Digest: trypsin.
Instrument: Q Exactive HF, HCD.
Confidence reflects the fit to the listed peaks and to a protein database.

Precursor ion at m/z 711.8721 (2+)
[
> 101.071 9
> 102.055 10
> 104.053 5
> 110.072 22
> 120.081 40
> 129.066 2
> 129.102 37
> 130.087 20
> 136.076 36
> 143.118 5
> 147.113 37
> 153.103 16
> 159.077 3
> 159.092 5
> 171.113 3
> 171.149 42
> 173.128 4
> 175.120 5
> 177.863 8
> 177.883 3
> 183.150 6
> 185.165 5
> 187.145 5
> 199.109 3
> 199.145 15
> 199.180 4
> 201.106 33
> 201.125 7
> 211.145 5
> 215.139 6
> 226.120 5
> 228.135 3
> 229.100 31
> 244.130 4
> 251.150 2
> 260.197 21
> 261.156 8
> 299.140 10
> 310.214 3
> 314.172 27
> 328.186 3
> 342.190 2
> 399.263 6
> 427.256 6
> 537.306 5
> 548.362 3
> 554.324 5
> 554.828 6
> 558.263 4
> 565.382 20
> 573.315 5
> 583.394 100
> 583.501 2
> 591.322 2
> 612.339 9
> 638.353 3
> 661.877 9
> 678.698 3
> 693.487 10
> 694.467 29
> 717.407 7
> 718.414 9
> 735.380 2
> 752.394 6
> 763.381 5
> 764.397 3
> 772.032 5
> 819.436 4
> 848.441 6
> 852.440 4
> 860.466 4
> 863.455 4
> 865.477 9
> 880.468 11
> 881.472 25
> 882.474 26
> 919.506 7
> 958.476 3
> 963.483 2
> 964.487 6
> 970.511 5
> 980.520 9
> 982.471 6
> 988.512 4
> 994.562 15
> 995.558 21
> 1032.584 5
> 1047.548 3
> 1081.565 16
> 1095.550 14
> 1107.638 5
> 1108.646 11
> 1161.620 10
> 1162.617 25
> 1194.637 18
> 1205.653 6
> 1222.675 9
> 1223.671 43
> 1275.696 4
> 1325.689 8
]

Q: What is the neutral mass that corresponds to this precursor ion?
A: Evaluating 2 × (m/z − 1.00728) gives 1421.730 Da.

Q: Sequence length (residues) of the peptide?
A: 12 residues long.

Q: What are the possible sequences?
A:
  PMLTDLNTYLNK (prob. 0.99)

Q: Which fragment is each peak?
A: 104.053 is M immonium, 129.102 is y1-H2O, 130.087 is y1-NH3, 136.076 is Y immonium, 147.113 is y1, 201.106 is a2, 229.100 is b2, 244.130 is y2-NH3, 261.156 is y2, 342.190 is b3, 537.306 is y4, 558.263 is b5, 638.353 is y5, 735.380 is y6-NH3, 752.394 is y6, 848.441 is y7-NH3, 865.477 is y7, 963.483 is y8-NH3, 980.520 is y8, 1081.565 is y9, 1194.637 is y10, 1325.689 is y11

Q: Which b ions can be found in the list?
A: b2, b3 and b5.

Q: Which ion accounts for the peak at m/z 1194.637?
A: Ion y10 is the peak at m/z 1194.637: the last 10 residues (LTDLNTYLNK), charge 1+.

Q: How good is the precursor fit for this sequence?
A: Computed m/z 711.8685, giving +5.1 ppm error.